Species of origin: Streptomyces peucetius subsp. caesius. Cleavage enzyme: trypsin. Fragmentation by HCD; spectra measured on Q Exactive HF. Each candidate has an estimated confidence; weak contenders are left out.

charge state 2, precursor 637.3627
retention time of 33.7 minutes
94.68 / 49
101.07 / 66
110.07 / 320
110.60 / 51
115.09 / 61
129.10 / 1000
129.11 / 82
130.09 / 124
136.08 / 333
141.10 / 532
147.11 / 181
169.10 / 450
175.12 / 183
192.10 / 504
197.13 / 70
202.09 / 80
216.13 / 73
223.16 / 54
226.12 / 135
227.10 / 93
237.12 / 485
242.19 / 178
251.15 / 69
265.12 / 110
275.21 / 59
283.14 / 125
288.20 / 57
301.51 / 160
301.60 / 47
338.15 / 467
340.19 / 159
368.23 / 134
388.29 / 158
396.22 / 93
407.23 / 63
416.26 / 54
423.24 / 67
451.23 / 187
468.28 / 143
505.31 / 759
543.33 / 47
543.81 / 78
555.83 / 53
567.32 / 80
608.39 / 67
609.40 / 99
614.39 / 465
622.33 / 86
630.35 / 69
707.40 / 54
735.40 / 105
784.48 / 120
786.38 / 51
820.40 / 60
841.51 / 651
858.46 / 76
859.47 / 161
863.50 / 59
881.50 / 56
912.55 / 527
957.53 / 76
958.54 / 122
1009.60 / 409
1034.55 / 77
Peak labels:
147.11 → y1
275.21 → y2
388.29 → y3
614.39 → y5
784.48 → y7
841.51 → y8
912.55 → y9
1009.60 → y10
505.31 → y10++
555.83 → y11++
265.12 → b2
129.10 → y1-H2O
130.09 → y1-NH3
237.12 → a2
226.12 → int(PAG)
283.14 → int(PAGG)
340.19 → int(LPE)
396.22 → int(PAGGL)
468.28 → int(PELK)
136.08 → immonium Y
Assignment: YTPAGGLPELKK (confidence 99%)
Mods: none; Calculated monoisotopic mass: 1272.7078 Da; Precursor mass error: +2.4 ppm; Explained intensity: 52%; Backbone bonds with an ion: 9 of 11; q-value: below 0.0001; From protein: Aminotransferase (OGH68_21660, A0ABY6IA23); Position in protein: 73-84; Protein's organism: Streptomyces peucetius; Order not shown by the fragments: G6-L7, P8-E9